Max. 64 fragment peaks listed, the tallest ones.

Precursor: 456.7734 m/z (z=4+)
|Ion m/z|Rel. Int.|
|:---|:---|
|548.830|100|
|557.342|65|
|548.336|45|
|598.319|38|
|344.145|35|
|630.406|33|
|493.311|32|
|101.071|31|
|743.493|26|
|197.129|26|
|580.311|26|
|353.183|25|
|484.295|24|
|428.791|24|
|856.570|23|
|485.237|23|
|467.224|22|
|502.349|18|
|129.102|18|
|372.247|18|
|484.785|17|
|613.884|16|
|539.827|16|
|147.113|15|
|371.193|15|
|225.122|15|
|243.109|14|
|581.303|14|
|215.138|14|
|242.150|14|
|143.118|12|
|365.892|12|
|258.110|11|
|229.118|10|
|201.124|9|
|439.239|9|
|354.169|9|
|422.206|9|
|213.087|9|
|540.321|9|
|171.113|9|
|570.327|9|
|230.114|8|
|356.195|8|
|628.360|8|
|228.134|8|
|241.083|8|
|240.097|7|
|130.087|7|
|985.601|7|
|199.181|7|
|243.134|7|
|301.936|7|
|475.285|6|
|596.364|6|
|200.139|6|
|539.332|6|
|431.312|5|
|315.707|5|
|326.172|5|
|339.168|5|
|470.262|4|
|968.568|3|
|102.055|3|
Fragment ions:
- y9-NH3++, 548.830
- y9++, 557.342
- y9-H2O++, 548.336
- b5, 598.319
- y5, 630.406
- y8++, 493.311
- Q immonium, 101.071
- y6, 743.493
- b5-H2O, 580.311
- b3-H2O, 353.183
- y7++, 428.791
- y7, 856.570
- b4, 485.237
- b4-H2O, 467.224
- y4, 502.349
- y1-H2O, 129.102
- y6++, 372.247
- y10++, 613.884
- y1, 147.113
- b3, 371.193
- b2-H2O, 225.122
- internal QN, 243.109
- b5-NH3, 581.303
- a2, 215.138
- internal LQ, 242.150
- internal QE, 258.110
- b3-NH3, 354.169
- a5, 570.327
- internal QE-CO, 230.114
- internal LQN, 356.195
- internal NL, 228.134
- internal QE-H2O, 240.097
- y1-NH3, 130.087
- y8, 985.601
- b2, 243.134
- internal NL-CO, 200.139
- y3, 431.312
- y5++, 315.707
- a1, 102.055
Assignment: ELQNLIQELLQARKK (prob. 99%)
Formula: C80H142N24O24 | Mass error: +0.9 ppm | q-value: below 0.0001

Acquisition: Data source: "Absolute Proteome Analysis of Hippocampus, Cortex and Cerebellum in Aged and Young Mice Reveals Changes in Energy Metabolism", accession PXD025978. Taxon: Mus musculus. Experimental condition: strain: C57BL/10J; extract: SDS lysate, MED FASP LysC and trypsin digest. The peptides result from digestion with trypsin. Fragmentation was carried out by HCD, with Q Exactive HF as the instrument.